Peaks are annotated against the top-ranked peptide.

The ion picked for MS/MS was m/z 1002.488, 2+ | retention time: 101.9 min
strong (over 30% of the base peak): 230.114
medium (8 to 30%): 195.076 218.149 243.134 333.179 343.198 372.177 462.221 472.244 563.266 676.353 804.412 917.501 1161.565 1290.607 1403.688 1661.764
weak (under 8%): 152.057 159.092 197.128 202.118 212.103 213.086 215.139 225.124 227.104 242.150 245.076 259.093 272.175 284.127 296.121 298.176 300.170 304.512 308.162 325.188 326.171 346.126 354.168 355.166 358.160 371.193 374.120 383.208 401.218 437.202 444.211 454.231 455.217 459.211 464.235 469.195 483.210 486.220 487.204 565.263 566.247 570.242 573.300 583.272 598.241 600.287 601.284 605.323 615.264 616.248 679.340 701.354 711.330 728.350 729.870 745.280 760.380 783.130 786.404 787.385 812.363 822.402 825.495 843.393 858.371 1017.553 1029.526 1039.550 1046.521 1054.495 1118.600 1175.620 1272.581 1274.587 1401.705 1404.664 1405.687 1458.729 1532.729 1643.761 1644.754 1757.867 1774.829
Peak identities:
- 218.149: y2 +AK
- 333.179: y3 +D
- 462.221: y4 +E
- 563.266: y5 +T
- 676.353: y6 +L
- 804.412: y7 +Q
- 917.501: y8 +L
- 1046.521: y9 +E
- 1161.565: y10 +D
- 1290.607: y11 +E
- 1403.688: y12 +L
- 1532.729: y13 +E
- 1661.764: y14 +E
- 1774.829: y15 +I
- 230.114: b2 +TQ
- 343.198: b3 +I
- 472.244: b4 +E
- 601.284: b5 +E
- 843.393: b7 +LE
- 444.211: y4-18
- 786.404: y7-18
- 787.385: y7-17
- 1029.526: y9-17
- 1272.581: y11-18
- 1643.761: y14-18
- 1644.754: y14-17
- 822.402: y14-18^2
- 1757.867: y15-17
- 212.103: b2-18
- 213.086: b2-17
- 325.188: b3-18
- 326.171: b3-17
- 454.231: b4-18
- 455.217: b4-17
- 583.272: b5-18
- 202.118: a2
- 197.128: int. LT-18
- 215.139: int. LT
- 225.124: int. IE-18
- 242.150: int. QI
- 243.134: int. IE
- 245.076: int. ED
- 259.093: int. EE
- 346.126: int. TED
- 354.168: int. IEE-18
- 358.160: int. LED
- 371.193: int. QIE
- 372.177: int. IEE
- 374.120: int. EDE
- 459.211: int. LTED
- 486.220: int. DELQ
- 487.204: int. ELED
Rank 1: TQIEELEDELQLTEDAK
Chance of being right: 99%
Molecular formula: C84H138N20O36
Intensity explained: 72%
Cleavages seen: 14 of 16
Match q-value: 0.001

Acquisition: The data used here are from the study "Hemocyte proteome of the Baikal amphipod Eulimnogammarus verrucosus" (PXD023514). Descriptive proteome of circulating hemocytes from the Lake Baikal endemic amphipod Eulimnogammarus verrucosus, to catalogue hemocyte proteins including immune-related ones. Two protein extracts were prepared, one with and one without SDS to improve membrane protein recovery, each measured in three technical replicates. Conditions of this sample: organism: Eulimnogammarus verrucosus; material: hemocytes. Digestion was done with trypsin. Instrument for these spectra: Q Exactive.